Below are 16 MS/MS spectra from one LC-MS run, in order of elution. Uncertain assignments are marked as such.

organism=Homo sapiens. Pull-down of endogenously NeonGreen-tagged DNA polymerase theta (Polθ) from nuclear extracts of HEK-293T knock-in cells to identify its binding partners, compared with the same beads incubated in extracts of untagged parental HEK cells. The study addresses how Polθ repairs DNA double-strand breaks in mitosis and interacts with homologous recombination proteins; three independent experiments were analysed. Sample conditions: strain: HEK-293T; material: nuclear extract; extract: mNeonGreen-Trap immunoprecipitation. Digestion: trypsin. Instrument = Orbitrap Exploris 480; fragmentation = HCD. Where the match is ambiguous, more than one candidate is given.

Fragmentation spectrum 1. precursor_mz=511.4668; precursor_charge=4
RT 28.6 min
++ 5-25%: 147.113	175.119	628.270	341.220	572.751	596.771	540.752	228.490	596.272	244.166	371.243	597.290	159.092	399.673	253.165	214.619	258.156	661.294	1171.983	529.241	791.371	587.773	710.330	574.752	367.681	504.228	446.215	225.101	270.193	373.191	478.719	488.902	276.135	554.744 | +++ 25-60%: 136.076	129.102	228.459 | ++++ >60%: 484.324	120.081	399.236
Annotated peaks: Imm-F = 120.081 | Imm-Y = 136.076 | y1 = 175.119 | y2-CH4SO = 258.156 | y6-CH4SO^2+ = 367.681 | y6^2+ = 399.673 | y8^2+ = 478.719 | y9^2+ = 529.241 | y10-CH4SO^2+ = 540.752 | y10^2+ = 572.751 | y11-NH3^2+ = 628.270 | y5 = 661.294 | y12^2+ = 710.330
Call: YGDGGSSFQSTTGHCVHM[Oxidation]R [0.90]

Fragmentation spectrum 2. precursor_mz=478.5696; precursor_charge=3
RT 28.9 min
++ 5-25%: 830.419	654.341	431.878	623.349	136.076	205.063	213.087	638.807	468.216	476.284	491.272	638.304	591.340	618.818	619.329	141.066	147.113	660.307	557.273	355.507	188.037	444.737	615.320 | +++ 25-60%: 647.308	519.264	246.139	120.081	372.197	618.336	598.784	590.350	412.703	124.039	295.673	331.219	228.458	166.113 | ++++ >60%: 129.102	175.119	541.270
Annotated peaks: Imm-F = 120.081 | b2-CH4SO = 141.066 | y1 = 175.119 | b2 = 205.063 | y7^2+ = 444.737 | y4 = 476.284 | y9-NH3^2+ = 557.273 | y10^2+ = 615.320 | y5 = 623.349
Call: GM[Oxidation]VQNHQFSTLR [0.90]

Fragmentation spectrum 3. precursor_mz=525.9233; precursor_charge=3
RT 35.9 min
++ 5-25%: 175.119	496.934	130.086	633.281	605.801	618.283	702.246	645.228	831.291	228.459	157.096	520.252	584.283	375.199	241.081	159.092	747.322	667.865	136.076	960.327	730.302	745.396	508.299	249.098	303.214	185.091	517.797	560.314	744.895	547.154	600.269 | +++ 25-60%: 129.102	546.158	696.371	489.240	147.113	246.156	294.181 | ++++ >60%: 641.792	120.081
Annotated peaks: Imm-F = 120.081 | y1-H2O = 129.102 | y1-NH3 = 130.086 | Imm-Y = 136.076 | y1 = 147.113 | y2 = 294.181 | b8^2+ = 520.252 | b9^2+ = 584.283 | b10-NH3^2+ = 633.281 | b10^2+ = 641.792
Call: REEYRGFTQDFK [0.90]

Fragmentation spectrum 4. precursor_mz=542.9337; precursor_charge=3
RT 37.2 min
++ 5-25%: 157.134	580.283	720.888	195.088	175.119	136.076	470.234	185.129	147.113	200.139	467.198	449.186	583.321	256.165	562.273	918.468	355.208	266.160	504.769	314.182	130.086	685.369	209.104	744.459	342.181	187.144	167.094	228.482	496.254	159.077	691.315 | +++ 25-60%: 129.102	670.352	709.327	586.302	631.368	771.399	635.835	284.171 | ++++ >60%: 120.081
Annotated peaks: Imm-F = 120.081 | y1-H2O = 129.102 | y1-NH3 = 130.086 | y1 = 147.113 | internal GT = 159.077 | a2 = 167.094 | b2 = 195.088 | internal AH = 209.104 | y2-H2O = 266.160 | y2 = 284.171 | y3 = 355.208 | b5-H2O = 449.186 | b5 = 467.198 | y4 = 470.234 | b6-H2O = 562.273 | b6 = 580.283 | y5 = 583.321 | y6 = 670.352 | b7-H2O = 691.315 | b7 = 709.327 | y7 = 771.399 | y8 = 918.468
Call: GHNGTIEFTSLDAHK [0.99]

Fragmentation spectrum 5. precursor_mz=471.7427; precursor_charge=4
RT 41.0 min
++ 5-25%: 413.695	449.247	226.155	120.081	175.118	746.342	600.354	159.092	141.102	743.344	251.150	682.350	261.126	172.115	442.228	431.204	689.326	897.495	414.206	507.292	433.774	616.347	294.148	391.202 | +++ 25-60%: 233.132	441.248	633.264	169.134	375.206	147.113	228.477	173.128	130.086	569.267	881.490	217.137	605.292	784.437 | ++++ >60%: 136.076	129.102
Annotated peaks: y1-H2O = 129.102 | y1-NH3 = 130.086 | Imm-Y = 136.076 | y1 = 147.113 | a2 = 233.132 | b2 = 261.126 | y3 = 375.206 | y8^2+ = 441.248 | internal PPSPK = 507.292 | y5 = 600.354 | b6-CH4SO = 689.326 | y7 = 784.437 | y8 = 881.490
Call: M[Oxidation]LNTNYHLPPSPKPMK [0.90]

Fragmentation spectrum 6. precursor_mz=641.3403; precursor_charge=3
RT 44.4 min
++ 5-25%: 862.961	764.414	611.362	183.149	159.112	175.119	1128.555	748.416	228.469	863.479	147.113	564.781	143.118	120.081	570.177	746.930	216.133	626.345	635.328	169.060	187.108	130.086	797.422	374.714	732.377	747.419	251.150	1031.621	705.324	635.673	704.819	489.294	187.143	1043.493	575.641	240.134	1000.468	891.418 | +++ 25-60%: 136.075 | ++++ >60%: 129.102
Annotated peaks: b2-H2O = 169.060 | y1 = 175.119 | y6^2+ = 374.714 | y5 = 611.362 | p-H2O^3+ = 635.328 | y14^2+ = 746.930 | y6 = 748.416 | y9 = 1031.621 | b12-H2O = 1043.493
Call: EGGGEGGPHLAVLHSVLHR [0.90]

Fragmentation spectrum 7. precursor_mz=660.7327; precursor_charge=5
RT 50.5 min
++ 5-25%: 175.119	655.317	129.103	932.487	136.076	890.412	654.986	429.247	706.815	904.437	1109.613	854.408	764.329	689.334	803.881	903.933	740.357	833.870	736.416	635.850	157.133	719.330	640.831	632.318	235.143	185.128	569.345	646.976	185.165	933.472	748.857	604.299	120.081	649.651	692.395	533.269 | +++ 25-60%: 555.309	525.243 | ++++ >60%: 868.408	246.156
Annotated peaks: y1-H2O = 129.103 | y4 = 429.247 | y12^2+ = 635.850 | y13^2+ = 692.395 | b14-NH3^2+ = 740.357 | b14^2+ = 748.857
Call: QEKEAEEAAKGLPDMDSSILIHHNGGIPANK [0.60]

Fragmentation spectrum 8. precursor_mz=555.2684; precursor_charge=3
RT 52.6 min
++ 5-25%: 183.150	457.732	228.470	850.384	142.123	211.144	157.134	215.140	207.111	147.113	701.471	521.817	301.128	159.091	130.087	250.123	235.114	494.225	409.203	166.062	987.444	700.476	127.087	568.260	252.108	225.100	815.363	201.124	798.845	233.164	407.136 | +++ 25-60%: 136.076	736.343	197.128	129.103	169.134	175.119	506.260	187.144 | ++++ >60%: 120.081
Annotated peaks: Imm-F = 120.081 | y1-H2O = 129.103 | y1-NH3 = 130.087 | Imm-Y = 136.076 | y1 = 147.113 | a2 = 187.144 | b2-H2O = 197.128 | b2 = 215.140 | y2 = 250.123 | internal HN = 252.108 | internal YH = 301.128 | y9^2+ = 494.225 | y5 = 568.260 | y7 = 736.343 | y8 = 850.384 | y9 = 987.444
Call: LTALDYHNPAGFNCK [0.99]

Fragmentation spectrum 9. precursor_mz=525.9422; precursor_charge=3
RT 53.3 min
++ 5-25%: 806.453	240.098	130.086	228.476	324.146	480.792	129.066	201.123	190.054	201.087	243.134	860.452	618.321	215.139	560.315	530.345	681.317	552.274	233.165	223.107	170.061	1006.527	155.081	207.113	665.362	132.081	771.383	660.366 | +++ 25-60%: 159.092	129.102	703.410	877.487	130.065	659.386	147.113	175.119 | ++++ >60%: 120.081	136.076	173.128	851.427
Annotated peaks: Imm-F = 120.081 | y1-H2O = 129.102 | y1-NH3 = 130.086 | y1 = 147.113 | b2-NH3 = 240.098 | y4 = 530.345 | b5-H2O = 552.274 | y9^2+ = 560.315 | y5 = 659.386 | b6-H2O = 681.317 | y6 = 806.453 | y7-NH3 = 860.452 | y7 = 877.487 | y8 = 1006.527
Call: QQAELEAFENRLK [0.99]

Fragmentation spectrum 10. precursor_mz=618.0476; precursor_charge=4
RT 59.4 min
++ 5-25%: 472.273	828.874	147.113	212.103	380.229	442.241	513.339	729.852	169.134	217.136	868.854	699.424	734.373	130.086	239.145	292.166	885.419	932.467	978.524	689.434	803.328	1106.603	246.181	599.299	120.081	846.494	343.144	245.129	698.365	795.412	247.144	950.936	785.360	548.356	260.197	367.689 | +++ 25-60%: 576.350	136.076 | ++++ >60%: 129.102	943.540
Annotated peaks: Imm-F = 120.081 | y1-H2O = 129.102 | y1-NH3 = 130.086 | Imm-Y = 136.076 | y1 = 147.113 | y6^2+ = 367.689 | b4 = 442.241 | b13^2+ = 729.852 | y6 = 734.373
Call: VARDPRFDDLSGEYNPEVFDK [0.60]
Looks chimeric with: KPGPPVLSSDPNMLSNEEAGHHFEQMLK/5 at m/z 618.70, with y2 = 260.197 | b4 = 380.229 | b6 = 576.350 | b7 = 689.434 | y6 = 795.412 | y7 = 932.467 | b10 = 978.524

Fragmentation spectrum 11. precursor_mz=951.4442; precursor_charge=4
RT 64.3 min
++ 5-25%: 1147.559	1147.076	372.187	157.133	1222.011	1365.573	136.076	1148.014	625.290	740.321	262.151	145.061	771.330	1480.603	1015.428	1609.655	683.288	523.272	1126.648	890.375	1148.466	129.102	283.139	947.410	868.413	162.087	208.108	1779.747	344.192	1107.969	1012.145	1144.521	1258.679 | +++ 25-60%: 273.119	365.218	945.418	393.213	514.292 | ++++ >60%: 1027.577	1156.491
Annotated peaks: y1-H2O = 129.102 | Imm-Y = 136.076 | b2 = 145.061 | b3 = 273.119 | a4 = 344.192 | b4 = 372.187 | y9^2+ = 514.292 | y29^3+ = 1012.145 | y9 = 1027.577 | y10 = 1126.648 | y32^3+ = 1144.521 | b23-H2O^2+ = 1156.491
Call: SGQVYSFGCNDEGALGRDTSVEGSEMVPGKVELQEK [0.60]
Looks chimeric with: QPAIMPGQSYGLEDGSCSYKDFSESR/3 at m/z 951.42, with y2 = 262.151 | y5 = 625.290 | y6 = 740.321 | y7 = 868.413 | y12 = 1365.573 | y13 = 1480.603 | y16 = 1779.747

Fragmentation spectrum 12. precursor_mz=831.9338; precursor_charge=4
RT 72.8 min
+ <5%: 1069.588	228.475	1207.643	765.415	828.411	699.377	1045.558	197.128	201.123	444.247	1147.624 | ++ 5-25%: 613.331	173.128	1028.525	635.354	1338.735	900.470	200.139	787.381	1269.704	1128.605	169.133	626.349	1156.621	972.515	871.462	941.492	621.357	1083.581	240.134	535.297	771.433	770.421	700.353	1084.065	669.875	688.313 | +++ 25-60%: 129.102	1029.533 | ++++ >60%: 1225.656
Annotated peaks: y1-H2O = 129.102 | a2 = 200.139 | y7 = 771.433 | y27^3+ = 941.492
Call: NIFQSTMLTEATTSNSSLDISAIKPNKDGLK [0.60]
Looks chimeric with: SLKDEDVLQKLPVGTTATLYFR/3 at m/z 832.12, with b2 = 201.123 | b4 = 444.247 | b6 = 688.313 | y5 = 699.377 | y6 = 770.421 | b7 = 787.381 | y7 = 871.462 | b8 = 900.470 | y8 = 972.515 | b9 = 1028.525 | y9 = 1029.533 | y10 = 1128.605 | b10 = 1156.621 | y11 = 1225.656 | b11 = 1269.704 | y12 = 1338.735

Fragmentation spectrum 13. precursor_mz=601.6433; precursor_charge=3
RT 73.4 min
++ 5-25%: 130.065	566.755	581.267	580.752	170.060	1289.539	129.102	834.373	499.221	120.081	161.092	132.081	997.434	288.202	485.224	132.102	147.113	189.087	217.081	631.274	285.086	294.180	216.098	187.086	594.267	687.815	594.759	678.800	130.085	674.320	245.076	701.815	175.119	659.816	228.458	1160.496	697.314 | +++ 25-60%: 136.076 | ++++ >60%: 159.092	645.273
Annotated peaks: Imm-F = 120.081 | y1 = 175.119 | b2 = 216.098 | y2 = 288.202
Call: SQFLLGQNHDIFDLR [0.60]

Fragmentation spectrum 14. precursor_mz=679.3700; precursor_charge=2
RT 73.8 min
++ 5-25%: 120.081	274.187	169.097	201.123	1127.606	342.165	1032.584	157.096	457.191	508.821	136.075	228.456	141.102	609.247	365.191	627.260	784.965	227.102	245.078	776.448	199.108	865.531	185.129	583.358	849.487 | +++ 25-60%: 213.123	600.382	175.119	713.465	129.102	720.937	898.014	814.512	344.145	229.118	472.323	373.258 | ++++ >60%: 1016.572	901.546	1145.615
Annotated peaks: y1 = 175.119 | a2 = 185.129 | internal VE-CO = 201.123 | b2 = 213.123 | internal VE = 229.118 | internal ED = 245.078 | y2 = 274.187 | b3 = 342.165 | internal VED = 344.145 | y3 = 373.258 | b4 = 457.191 | y4 = 472.323 | y5-NH3 = 583.358 | y5 = 600.382 | b6-H2O = 627.260 | y6 = 713.465 | y7 = 814.512 | y8 = 901.546 | y9 = 1016.572 | y10-H2O = 1127.606 | y10 = 1145.615
Call: [Acetyl]-AVEDSTLQVVVR [0.99]

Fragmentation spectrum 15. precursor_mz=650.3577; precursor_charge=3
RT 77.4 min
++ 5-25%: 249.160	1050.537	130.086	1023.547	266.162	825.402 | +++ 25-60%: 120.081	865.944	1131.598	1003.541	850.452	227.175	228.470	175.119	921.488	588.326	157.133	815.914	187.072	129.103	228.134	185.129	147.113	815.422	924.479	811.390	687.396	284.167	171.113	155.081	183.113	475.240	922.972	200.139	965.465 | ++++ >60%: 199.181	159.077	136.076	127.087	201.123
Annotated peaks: Imm-Y = 136.076 | y1 = 175.119 | a2 = 199.181 | y3-NH3^2+ = 200.139 | b2 = 227.175 | y8 = 1003.541 | y9 = 1131.598
Call: LLLYDTVQSELEEKIR [0.90]
Looks chimeric with: GPPLREGEELVMDEEAYVLYHR/4 at m/z 651.32, with b2 = 155.081 | y3 = 475.240 | y4 = 588.326 | y5 = 687.396 | y6 = 850.452 | y7 = 921.488 | b9 = 965.465 | y8 = 1050.537

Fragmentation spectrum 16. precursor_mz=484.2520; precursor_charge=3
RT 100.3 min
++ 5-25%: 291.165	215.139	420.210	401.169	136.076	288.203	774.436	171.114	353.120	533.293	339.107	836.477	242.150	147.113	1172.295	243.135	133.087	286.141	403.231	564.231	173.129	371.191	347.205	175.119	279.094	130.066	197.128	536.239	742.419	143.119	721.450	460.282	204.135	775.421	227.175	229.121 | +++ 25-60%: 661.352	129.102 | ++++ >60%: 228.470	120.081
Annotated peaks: y1-H2O = 129.102 | Imm-Y = 136.076 | y1 = 147.113 | y2 = 204.135 | internal LGA = 242.150 | b3 = 286.141 | y3 = 291.165 | internal GALE = 371.191 | b4 = 401.169 | y4 = 420.210 | y5 = 533.293 | a5 = 536.239 | b5 = 564.231 | y7 = 661.352 | y8 = 774.436
Call: DGLDYILGALESGK [0.99]